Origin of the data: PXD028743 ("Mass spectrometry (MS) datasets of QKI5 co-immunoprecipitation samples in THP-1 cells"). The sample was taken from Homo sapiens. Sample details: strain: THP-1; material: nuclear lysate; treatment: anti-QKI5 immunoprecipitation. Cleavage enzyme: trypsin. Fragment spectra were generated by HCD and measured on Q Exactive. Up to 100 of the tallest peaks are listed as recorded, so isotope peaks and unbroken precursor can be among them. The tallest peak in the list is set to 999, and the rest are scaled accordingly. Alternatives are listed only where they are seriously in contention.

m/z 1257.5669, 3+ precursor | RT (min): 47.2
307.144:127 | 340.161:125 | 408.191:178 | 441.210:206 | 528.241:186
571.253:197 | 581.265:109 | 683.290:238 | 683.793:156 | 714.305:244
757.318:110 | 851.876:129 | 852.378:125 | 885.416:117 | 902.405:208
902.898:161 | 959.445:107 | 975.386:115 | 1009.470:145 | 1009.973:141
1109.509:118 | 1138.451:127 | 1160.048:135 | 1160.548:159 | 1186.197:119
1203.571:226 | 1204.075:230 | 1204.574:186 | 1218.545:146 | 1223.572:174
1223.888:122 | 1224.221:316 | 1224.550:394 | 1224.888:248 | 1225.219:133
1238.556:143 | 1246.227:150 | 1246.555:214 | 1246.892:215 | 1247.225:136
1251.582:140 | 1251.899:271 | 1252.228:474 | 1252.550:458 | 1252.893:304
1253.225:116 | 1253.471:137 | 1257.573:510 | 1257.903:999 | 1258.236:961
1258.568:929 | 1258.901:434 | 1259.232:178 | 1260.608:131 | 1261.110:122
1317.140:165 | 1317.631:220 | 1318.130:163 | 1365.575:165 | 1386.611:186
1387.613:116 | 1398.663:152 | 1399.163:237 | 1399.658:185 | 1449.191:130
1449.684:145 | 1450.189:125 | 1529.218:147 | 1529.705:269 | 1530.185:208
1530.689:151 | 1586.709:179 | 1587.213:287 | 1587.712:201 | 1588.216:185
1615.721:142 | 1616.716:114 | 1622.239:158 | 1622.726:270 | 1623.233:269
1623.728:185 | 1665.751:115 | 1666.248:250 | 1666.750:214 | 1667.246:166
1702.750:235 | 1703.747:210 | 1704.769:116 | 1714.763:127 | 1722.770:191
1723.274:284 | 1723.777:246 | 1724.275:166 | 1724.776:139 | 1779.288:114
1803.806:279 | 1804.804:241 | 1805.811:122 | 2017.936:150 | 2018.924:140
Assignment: TPQNSADC(+57.02)TYNLSSTLTLTSTQYNSHK(+57.02)EYTC(+57.02)K
Match confidence: very weak
Alternative assignments: TPQNSADC(+57.02)TYNLSSTLTLTSTQYNSHKE(+57.02)YTC(+57.02)K, very weak; TPQNSADC(+57.02)TYNLSSTLTLTSTQYNSH(+57.02)KEYTC(+57.02)K, very weak
The peaks do not settle the modification site.
Peak labels (best match): 307.144 -> y2, 340.161 -> PQN internal, 408.191 -> y3, 441.210 -> b4, 528.241 -> b5, 571.253 -> y4, 581.265 -> b6-H2O, 714.305 -> b7, 851.876 -> y13^2+, 852.378 -> y13^2+ M+1, 885.416 -> y6, 902.405 -> y14^2+, 975.386 -> b9, 1009.470 -> y16^2+, 1009.973 -> y16^2+ M+1, 1109.509 -> y8, 1138.451 -> b10, 1160.048 -> y19^2+, 1160.548 -> y19^2+ M+1, 1203.571 -> y20^2+, 1204.075 -> y20^2+ M+1, 1204.574 -> y20^2+ M+2, 1223.888 -> y31^3+, 1224.221 -> y31^3+ M+1, 1224.550 -> y31^3+ M+2, 1224.888 -> y31^3+ M+3, 1251.582 -> precursor-H2O^3+, 1251.899 -> precursor-NH3^3+, 1252.228 -> precursor-NH3^3+ M+1, 1257.573 -> precursor^3+, 1257.903 -> precursor^3+ M+1, 1258.236 -> precursor^3+ M+2, 1258.568 -> precursor^3+ M+3, 1317.140 -> y22^2+, 1317.631 -> y22^2+ M+1, 1318.130 -> y22^2+ M+2, 1365.575 -> b12, 1386.611 -> y10, 1387.613 -> y10 M+1, 1398.663 -> y23^2+, 1399.163 -> y23^2+ M+1, 1399.658 -> y23^2+ M+2, 1449.191 -> y24^2+, 1449.684 -> y24^2+ M+1, 1450.189 -> y24^2+ M+2, 1529.218 -> y25^2+, 1586.709 -> y26^2+, 1587.213 -> y26^2+ M+1, 1587.712 -> y26^2+ M+2, 1588.216 -> y26^2+ M+3, 1615.721 -> y12, 1616.716 -> y12 M+1, 1622.239 -> y27^2+, 1665.751 -> y28^2+, 1666.248 -> y28^2+ M+1, 1666.750 -> y28^2+ M+2, 1667.246 -> y28^2+ M+3, 1702.750 -> y13, 1703.747 -> y13 M+1, 1722.770 -> y29^2+, 1723.274 -> y29^2+ M+1, 1723.777 -> y29^2+ M+2, 1724.275 -> y29^2+ M+3, 1803.806 -> y14, 1804.804 -> y14 M+1, 1805.811 -> y14 M+2, 2017.936 -> y16, 2018.924 -> y16 M+1